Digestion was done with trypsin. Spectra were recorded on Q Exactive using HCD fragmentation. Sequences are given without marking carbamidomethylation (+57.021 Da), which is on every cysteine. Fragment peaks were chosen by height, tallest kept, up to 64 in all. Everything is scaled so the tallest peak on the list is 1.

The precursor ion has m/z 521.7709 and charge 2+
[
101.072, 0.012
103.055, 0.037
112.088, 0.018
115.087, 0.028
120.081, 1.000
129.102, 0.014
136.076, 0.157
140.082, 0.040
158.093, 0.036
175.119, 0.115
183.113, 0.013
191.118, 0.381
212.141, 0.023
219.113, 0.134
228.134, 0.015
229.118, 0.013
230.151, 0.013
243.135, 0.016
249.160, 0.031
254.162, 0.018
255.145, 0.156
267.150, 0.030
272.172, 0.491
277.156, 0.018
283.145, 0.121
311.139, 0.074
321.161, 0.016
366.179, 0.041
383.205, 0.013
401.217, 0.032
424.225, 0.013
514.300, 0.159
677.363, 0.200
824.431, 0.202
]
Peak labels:
imm(R-NH3): 112.088
imm(F): 120.081
imm(Y): 136.076
y(1)-NH3: 158.093
y(1): 175.119
a(2): 191.118
b(2): 219.113
internal-LE: 243.135
internal-YL-CO: 249.160
y(2)-H2O: 254.162
y(2)-NH3: 255.145
y(2): 272.172
internal-YL: 277.156
internal-FY-CO: 283.145
internal-FY: 311.139
b(3): 366.179
y(3)-H2O: 383.205
y(3): 401.217
internal-FYL: 424.225
y(4): 514.300
y(5): 677.363
y(6): 824.431
Rank 1: AFFYLEPR (confidence 99%)
Modifications: none
Chemical formula: C52H71N11O12
Theoretical neutral mass: 1041.5284 Da
Precursor error: -1.1 ppm
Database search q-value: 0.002
Observed mass: 1041.527 Da
Cleavage: one end was not made by the enzyme